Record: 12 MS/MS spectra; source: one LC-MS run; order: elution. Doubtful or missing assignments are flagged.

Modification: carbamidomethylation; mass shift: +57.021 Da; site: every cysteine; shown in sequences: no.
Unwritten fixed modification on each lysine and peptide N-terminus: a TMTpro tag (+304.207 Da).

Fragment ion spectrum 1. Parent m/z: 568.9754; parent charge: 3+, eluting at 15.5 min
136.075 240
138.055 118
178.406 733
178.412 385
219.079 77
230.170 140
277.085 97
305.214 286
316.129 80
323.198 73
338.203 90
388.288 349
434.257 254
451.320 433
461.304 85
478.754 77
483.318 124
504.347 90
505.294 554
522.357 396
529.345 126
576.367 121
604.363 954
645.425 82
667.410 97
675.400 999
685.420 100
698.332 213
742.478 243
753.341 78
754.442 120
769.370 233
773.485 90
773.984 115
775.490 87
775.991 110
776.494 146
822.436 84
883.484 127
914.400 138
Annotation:
y1 +K: 451.320
y2 +A: 522.357
y3 +Y: 685.420
y4 +S[Dehydrated]: 754.442
y5 +E: 883.484
b1 +E: 434.257
b2 +A: 505.294
b3 +V: 604.363
b4 +A: 675.400
b5 +M[Oxidation]: 822.436
y2-H2O: 504.347
y3-H2O: 667.410
a3: 576.367
int. AM[Oxidation]: 219.079
int. M[Oxidation]E: 277.085
immonium Y: 136.075
intact tag: 305.214
Likeliest peptide: EAVAM[Oxidation]ES[Dehydrated]YAK
Confidence: very likely
Monoisotopic mass: 1703.9050 Da | Precursor mass error: -0.3 ppm | Cleavages seen: 9 of 9 | Protein match: T-complex protein 1 subunit beta (CCT2, P78371) | Protein positions: 432-441 | Protein's organism: Homo sapiens | Neutral mass: 1703.904 Da

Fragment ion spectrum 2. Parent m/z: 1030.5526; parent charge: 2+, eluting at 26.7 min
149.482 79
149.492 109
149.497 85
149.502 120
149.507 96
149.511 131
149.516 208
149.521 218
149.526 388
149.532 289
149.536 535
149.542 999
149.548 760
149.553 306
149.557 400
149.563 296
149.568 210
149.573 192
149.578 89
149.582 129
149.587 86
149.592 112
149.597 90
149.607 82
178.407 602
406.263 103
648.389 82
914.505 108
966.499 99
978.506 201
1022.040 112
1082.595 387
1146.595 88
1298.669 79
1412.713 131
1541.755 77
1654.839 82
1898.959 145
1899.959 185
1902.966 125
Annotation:
y8: 914.505
y10 +PA: 1082.595
y12 +SE: 1298.669
y13 +N: 1412.713
y14 +E: 1541.755
y15 +L: 1654.839
b1 +T: 406.263
b3 +LE: 648.389
b6 +NSE: 978.506
b8 +PA: 1146.595
parent-NH3^2: 1022.040
Likeliest peptide: TLENSEPAPVSQLQSR
Confidence: very likely
Monoisotopic mass: 2059.0870 Da | Precursor mass error: +1.8 ppm | Cleavages seen: 6 of 15 | Protein match: Septin-9 (SEPTIN9, Q9UHD8) | Protein positions: 207-222 | Protein's organism: Homo sapiens | Neutral mass: 2059.091 Da

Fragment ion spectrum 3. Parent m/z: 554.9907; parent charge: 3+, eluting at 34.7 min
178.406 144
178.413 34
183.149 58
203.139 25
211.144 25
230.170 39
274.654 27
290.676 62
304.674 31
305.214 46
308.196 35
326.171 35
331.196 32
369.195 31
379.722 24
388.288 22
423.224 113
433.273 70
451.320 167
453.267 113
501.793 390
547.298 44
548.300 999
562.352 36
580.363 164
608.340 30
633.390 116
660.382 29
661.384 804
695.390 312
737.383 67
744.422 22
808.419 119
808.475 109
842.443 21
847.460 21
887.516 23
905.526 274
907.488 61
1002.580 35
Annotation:
y1 +K: 451.320
y2 +E: 580.363
y3 +D: 695.390
y4 +L: 808.475
y5 +P: 905.526
y5^2: 453.267
y6 +P: 1002.580
y6^2: 501.793
b1 +Q: 433.273
b2 +D: 548.300
b3 +L: 661.384
y2-H2O: 562.352
y5-H2O: 887.516
a3: 633.390
int. LP-CO: 183.149
int. LP: 211.144
int. LPP: 308.196
int. DLP: 326.171
int. DLPP: 423.224
intact tag: 305.214
Likeliest peptide: QDLPPLDEK
Confidence: near certain
Monoisotopic mass: 1661.9485 Da | Precursor mass error: +1.0 ppm | Cleavages seen: 8 of 8 | Protein match: Heat shock 70 kDa protein 4L (HSPA4L, O95757) | Protein positions: 186-194 | Protein's organism: Homo sapiens | Neutral mass: 1661.950 Da

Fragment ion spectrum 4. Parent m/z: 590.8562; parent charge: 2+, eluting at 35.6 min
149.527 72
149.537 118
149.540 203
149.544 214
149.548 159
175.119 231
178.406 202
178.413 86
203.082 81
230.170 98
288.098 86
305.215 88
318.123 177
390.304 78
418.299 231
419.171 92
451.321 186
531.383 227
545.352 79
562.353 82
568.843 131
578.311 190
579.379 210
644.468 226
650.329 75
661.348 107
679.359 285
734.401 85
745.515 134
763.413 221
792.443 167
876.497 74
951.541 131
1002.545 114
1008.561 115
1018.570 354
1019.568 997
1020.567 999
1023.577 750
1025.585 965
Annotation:
y1 +R: 175.119
y5: 650.329
y6 +L: 763.413
b1 +L: 418.299
b2 +L: 531.383
b3 +L: 644.468
b4 +T: 745.515
y2-NH3: 318.123
y3-NH3: 419.171
a1: 390.304
intact tag: 305.215
Likeliest peptide: LLLTTCR
Confidence: near certain
Monoisotopic mass: 1179.6970 Da | Precursor mass error: +0.7 ppm | Cleavages seen: 5 of 6 | Protein match: Glyoxylate reductase/hydroxypyruvate reductase (GRHPR, Q9UBQ7) | Protein positions: 118-124 | Protein's organism: Homo sapiens | Neutral mass: 1179.698 Da

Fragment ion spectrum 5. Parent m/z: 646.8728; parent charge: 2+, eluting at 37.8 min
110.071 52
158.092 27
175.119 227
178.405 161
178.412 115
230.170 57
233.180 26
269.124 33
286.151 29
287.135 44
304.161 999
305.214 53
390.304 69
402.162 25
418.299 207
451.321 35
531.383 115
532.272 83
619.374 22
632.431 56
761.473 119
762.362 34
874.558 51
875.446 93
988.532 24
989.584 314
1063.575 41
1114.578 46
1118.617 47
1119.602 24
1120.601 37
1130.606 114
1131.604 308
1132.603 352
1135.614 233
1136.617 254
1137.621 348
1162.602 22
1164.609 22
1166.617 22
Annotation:
y1 +R: 175.119
y2 +E: 304.161
y4 +LD: 532.272
y6 +TE: 762.362
y7 +I: 875.446
b1 +I: 418.299
b2 +I: 531.383
b3 +T: 632.431
b4 +E: 761.473
b5 +L: 874.558
b6 +D: 989.584
b7 +E: 1118.617
y1-NH3: 158.092
y2-H2O: 286.151
y2-NH3: 287.135
y3-NH3: 402.162
a1: 390.304
intact tag: 305.214
Likeliest peptide: IITELDER
Confidence: near certain
Monoisotopic mass: 1291.7308 Da | Precursor mass error: +0.2 ppm | Cleavages seen: 7 of 7 | Protein match: V-type proton ATPase subunit D (ATP6V1D, Q9Y5K8) | Protein positions: 187-194 | Protein's organism: Homo sapiens | Neutral mass: 1291.731 Da

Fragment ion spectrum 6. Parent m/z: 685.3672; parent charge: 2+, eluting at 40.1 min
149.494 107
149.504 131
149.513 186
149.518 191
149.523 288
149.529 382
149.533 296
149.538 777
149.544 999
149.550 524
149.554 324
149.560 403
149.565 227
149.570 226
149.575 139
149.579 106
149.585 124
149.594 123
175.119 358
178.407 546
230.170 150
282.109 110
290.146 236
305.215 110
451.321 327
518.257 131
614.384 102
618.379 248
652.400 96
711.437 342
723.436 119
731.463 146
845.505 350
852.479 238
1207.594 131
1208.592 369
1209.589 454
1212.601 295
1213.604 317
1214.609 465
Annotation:
y1 +R: 175.119
y2 +D: 290.146
y4 +VE: 518.257
b3 +SLF: 652.400
b4 +A: 723.436
b5 +E: 852.479
intact tag: 305.215
Likeliest peptide: SLFAEVEDR
Confidence: very likely
Monoisotopic mass: 1368.7210 Da | Precursor mass error: -0.8 ppm | Cleavages seen: 5 of 8 | Protein match: Protein Spindly (SPDL1, Q96EA4) | Protein positions: 256-264 | Protein's organism: Homo sapiens | Neutral mass: 1368.720 Da

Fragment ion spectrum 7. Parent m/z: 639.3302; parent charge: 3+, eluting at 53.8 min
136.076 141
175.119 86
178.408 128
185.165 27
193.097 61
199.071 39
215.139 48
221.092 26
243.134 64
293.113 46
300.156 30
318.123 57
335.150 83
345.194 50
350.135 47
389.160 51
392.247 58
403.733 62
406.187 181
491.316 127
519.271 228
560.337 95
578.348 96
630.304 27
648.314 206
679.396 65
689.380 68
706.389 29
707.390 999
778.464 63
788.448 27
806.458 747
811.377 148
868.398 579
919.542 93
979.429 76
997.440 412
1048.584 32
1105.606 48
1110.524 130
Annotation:
y1 +R: 175.119
y2 +C: 335.150
y3 +A: 406.187
y4 +I: 519.271
y5 +E: 648.314
y6 +Y: 811.377
y7 +G: 868.398
y8 +E: 997.440
y9 +I: 1110.524
b1 +S: 392.247
b2 +V: 491.316
b3 +S: 578.348
b4 +E: 707.390
b5 +V: 806.458
b6 +I: 919.542
b7 +E: 1048.584
b8 +G: 1105.606
y2-NH3: 318.123
y3-NH3: 389.160
y5-H2O: 630.304
y8-H2O: 979.429
b3-H2O: 560.337
b4-H2O: 689.380
b5-H2O: 788.448
a4: 679.396
a5: 778.464
int. GY-CO: 193.097
int. IE-CO: 215.139
int. GY: 221.092
int. IE: 243.134
int. YE: 293.113
int. IEG: 300.156
int. EGY: 350.135
immonium Y: 136.076
Likeliest peptide: SVSEVIEGYEIACR
Confidence: near certain
Monoisotopic mass: 1914.9682 Da | Precursor mass error: +0.3 ppm | Cleavages seen: 13 of 13 | Protein match: T-complex protein 1 subunit theta (CCT8, P50990) | Protein positions: 124-137 | Protein's organism: Homo sapiens | Neutral mass: 1914.969 Da

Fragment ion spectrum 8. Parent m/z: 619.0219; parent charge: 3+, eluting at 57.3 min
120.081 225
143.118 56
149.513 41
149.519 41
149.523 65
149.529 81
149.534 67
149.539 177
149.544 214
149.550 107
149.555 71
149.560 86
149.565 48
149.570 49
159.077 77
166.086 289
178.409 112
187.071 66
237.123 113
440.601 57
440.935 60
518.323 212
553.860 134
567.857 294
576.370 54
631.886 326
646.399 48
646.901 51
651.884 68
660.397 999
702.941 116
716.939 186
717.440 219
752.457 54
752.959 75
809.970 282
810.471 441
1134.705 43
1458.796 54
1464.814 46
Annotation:
y1 +F: 166.086
y2 +A: 237.123
b7^2: 518.323
b8 +V: 1134.705
b8^2: 567.857
b9^2 +Q: 631.886
b10^2 +G: 660.397
b11^2 +L: 716.939
b12^2 +A: 752.457
b13^2 +D: 809.970
b10-NH3^2: 651.884
int. AD-CO: 159.077
int. AD: 187.071
immonium F: 120.081
b11^2 13C: 717.440
b12^2 13C: 752.959
b13^2 13C: 810.471
Likeliest peptide: HRPIGIGVQGLADAF
Confidence: near certain
Monoisotopic mass: 1854.0437 Da | Precursor mass error: +0.1 ppm | Cleavages seen: 8 of 14 | Protein match: Ribonucleoside-diphosphate reductase large subunit (RRM1, P23921) | Protein positions: 498-512 | Protein's organism: Homo sapiens | Neutral mass: 1854.044 Da

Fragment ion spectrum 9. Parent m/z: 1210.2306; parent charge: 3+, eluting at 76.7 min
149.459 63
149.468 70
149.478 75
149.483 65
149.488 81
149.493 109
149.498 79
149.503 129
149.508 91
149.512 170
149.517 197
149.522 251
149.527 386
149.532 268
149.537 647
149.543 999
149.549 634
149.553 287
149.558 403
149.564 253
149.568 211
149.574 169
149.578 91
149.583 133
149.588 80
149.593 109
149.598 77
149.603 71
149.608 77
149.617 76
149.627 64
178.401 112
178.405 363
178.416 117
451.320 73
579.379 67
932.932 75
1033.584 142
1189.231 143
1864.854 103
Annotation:
y1 +K: 451.320
y2 +Q: 579.379
Likeliest peptide: SQM[Oxidation]YSTDYDQILPDCYSWPEEVQK with a sodium ion in place of a proton (+21.982 Da) (unlocalised)
Confidence: toss-up
Neutral mass: 3627.670 Da

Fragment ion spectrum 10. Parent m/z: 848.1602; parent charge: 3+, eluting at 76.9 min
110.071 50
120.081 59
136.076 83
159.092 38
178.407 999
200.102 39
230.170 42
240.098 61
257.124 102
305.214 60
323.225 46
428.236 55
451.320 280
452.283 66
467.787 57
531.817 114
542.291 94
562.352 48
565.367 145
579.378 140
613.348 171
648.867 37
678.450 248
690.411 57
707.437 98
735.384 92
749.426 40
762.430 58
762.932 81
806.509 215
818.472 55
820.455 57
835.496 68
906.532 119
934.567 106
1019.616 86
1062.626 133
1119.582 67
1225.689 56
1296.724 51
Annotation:
y1 +K: 451.320
y2 +Q: 579.378
y3 +Q: 707.437
y4 +Q: 835.496
y5 +A: 906.532
y6 +L: 1019.616
b1 +F: 452.283
b2 +L: 565.367
b3 +I: 678.450
b4 +Q: 806.509
b5 +Q: 934.567
b6 +Q: 1062.626
b7 +Y: 1225.689
b8 +A: 1296.724
y2-NH3: 562.352
y3-NH3: 690.411
y4-NH3: 818.472
int. AQ: 200.102
int. QQ: 257.124
immonium F: 120.081
immonium Y: 136.076
intact tag: 305.214
Likeliest peptide: FLIQQQYAQVLAQQQK
Confidence: near certain
Monoisotopic mass: 2541.4564 Da | Precursor mass error: +0.9 ppm | Cleavages seen: 14 of 15 | Protein match: GRB10-interacting GYF protein 2 (GIGYF2, Q6Y7W6) | Protein positions: 630-645 | Protein's organism: Homo sapiens | Neutral mass: 2541.459 Da

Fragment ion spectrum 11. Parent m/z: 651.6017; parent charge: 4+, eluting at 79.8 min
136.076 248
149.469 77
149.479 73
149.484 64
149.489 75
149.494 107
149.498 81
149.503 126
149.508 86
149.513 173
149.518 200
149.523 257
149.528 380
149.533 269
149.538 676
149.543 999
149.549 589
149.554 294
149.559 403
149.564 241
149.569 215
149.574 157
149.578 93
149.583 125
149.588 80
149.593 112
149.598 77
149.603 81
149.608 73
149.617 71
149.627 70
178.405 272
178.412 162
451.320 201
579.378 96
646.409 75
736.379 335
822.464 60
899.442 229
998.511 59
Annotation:
y1 +K: 451.320
y2 +Q: 579.378
y4 +NE: 822.464
b4: 736.379
b5 +Y: 899.442
b6 +V: 998.511
immonium Y: 136.076
Likeliest peptide: DTSQYVVGELAALENEQK selected as M+1
Confidence: very likely
Monoisotopic mass: 2601.3783 Da | Cleavages seen: 6 of 17 | Protein match: EH domain-binding protein 1 (EHBP1, Q8NDI1) | Protein positions: 1069-1086 | Protein's organism: Homo sapiens | Neutral mass: 2602.378 Da (M+1 peak)

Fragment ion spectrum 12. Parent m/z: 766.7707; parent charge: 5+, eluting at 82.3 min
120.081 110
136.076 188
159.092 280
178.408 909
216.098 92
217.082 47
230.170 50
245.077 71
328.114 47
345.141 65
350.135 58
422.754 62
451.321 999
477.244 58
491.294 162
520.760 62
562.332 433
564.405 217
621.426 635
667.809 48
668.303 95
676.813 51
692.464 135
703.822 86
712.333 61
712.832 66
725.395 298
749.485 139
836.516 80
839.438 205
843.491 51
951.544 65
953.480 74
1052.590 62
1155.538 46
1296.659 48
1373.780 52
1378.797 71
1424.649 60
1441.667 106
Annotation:
y1 +K: 451.321
y2 +L: 564.405
y3 +G: 621.426
y4 +A: 692.464
y5 +G: 749.485
y6 +S: 836.516
y7 +D: 951.544
y8 +T: 1052.590
y10 +DE: 1296.659
b1 +W: 491.294
b2 +A: 562.332
b3 +Y: 725.395
b4 +N: 839.438
b5 +N: 953.480
b7 +SD: 1155.538
b11: 1441.667
b11-NH3: 1424.649
int. SQ: 216.098
int. ES: 217.082
int. DE: 245.077
int. SQE: 345.141
int. SFD: 350.135
immonium F: 120.081
immonium Y: 136.076
immonium W: 159.092
Likeliest peptide: WAYNNSDGGTAWISQESFDVDETDSGAGLK selected as M+1
Confidence: near certain
Monoisotopic mass: 3827.8048 Da | Cleavages seen: 16 of 29 | Protein match: DNA fragmentation factor subunit alpha (DFFA, O00273) | Protein positions: 94-123 | Protein's organism: Homo sapiens | Neutral mass: 3828.817 Da (M+1 peak)

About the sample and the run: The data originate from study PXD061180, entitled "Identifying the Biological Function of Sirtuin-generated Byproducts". The sample was sourced from Homo sapiens. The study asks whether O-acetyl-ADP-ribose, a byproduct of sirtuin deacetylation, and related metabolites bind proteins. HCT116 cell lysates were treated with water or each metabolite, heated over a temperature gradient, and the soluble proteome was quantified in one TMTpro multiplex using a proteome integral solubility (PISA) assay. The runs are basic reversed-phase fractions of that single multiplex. The sample: strain: HCT116; material: cell lysate; extract: soluble fraction after 48-58 °C heat gradient; multiplexed treatments: water control, O-acetyl-ADP-ribose, ADP-ribose, nicotinamide, NAD, AMP (1 mM each). The enzyme used for digestion was trypsin. Setup: Orbitrap Fusion Lumos, HCD.